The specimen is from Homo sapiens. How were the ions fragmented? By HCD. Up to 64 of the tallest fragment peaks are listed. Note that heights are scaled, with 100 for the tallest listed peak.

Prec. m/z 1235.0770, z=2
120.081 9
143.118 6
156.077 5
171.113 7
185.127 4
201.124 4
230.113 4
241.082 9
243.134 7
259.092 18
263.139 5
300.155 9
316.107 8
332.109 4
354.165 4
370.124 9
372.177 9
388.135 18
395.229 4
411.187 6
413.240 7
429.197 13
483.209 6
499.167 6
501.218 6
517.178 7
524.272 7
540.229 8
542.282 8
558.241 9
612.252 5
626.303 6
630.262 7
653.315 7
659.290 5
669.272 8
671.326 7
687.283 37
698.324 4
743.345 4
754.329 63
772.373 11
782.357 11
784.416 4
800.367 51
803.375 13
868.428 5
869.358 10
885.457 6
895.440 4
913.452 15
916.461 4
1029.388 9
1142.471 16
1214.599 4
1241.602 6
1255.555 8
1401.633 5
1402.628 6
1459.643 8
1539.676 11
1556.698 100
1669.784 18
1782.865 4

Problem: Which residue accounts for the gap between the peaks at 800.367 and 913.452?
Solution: The match is leucine or isoleucine (L/I): gap 113.085, residue mass 113.084.

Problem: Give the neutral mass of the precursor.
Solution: 2468.139 Da, the result of (m/z minus 1.00728) times 2.

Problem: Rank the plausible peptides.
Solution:
#1 GIEEEEILPGFILC(+57.02)DPNNLC(+57.02)H, 0.98

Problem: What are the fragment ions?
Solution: 156.077 y1 | 316.107 y2 | 754.329 y6 | 869.358 y7 | 1029.388 y8 | 1142.471 y9 | 1255.555 y10 | 1402.628 y11 | 1459.643 y12 | 1556.698 y13 | 1669.784 y14 | 1782.865 y15 | 171.113 b2 | 300.155 b3 | 429.197 b4 | 558.241 b5 | 687.283 b6 | 800.367 b7 | 913.452 b8 | 1214.599 b11 | 1539.676 y13-NH3 | 411.187 b4-H2O | 540.229 b5-H2O | 669.272 b6-H2O | 782.357 b7-H2O | 895.440 b8-H2O | 143.118 a2 | 659.290 a6 | 772.373 a7 | 885.457 a8 | 241.082 int(EE-H2O) | 243.134 int(IE) | 259.092 int(EE) | 354.165 int(IEE-H2O) | 370.124 int(EEE-H2O) | 372.177 int(IEE) | 388.135 int(EEE) | 501.218 int(IEEE) | 517.178 int(EEEE) | 120.081 immonium F

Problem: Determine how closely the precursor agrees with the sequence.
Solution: The expected m/z is 1235.0749, making the error +1.7 ppm.

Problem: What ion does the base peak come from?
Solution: The ion y13 accounts for m/z 1556.698: the last 13 residues (PGFILCDPNNLCH), charge 1+.